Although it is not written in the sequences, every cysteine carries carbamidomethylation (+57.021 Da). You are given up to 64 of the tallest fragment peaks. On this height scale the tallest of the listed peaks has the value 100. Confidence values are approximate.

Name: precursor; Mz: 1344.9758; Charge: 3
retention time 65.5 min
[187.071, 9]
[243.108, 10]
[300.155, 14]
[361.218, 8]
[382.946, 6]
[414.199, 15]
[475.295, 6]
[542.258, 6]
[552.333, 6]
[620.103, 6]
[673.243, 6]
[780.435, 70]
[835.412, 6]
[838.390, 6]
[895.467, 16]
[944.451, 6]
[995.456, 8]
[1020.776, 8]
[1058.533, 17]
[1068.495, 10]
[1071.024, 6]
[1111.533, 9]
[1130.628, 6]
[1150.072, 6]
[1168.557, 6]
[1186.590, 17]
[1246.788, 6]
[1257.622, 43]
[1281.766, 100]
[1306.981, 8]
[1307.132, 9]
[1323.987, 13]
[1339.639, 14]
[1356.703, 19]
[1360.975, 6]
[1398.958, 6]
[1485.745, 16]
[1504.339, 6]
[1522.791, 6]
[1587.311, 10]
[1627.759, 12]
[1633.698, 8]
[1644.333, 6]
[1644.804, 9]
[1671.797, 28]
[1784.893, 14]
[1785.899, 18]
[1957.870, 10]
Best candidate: DAINQGM[+15.9949]DEELERDEKVFLLGEEVAQYDGAYKVSR, probability 90%
Molecular formula: C173H270N46O63S
Mass error: -0.1 ppm
From protein: Pyruvate dehydrogenase E1 component subunit beta, mitochondrial (PDHB, P11177)
Residues: 37-71
Taxon: Homo sapiens
Order taken from the database: D1-A2, G6-M7, D8-F18, G21-E22, G29-K32, V33-R35
Peak annotations:
187.07	b2
243.11	internal NQ
300.16	b3
361.22	y3
414.20	b4
542.26	b5
780.44	y7
895.47	y8
1058.53	y9
1068.50	b18 2+
1168.56	y10-H2O
1186.59	y10
1257.62	y11
1339.64	y12-NH3
1356.70	y12
1485.75	y13
1644.33	y28 2+
1671.80	y15
1784.89	y16
1785.90	y16 iso1

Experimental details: The sample analysed here came from Homo sapiens. Conditions of this sample: clinical group: histologically normal; time: fetal; material: ovary; extract: basic reversed-phase peptide fractionation; method: basic reversed-phase fractionation, LTQ Orbitrap Elite; fraction: 04. Digestion: trypsin. Dissociation method: HCD.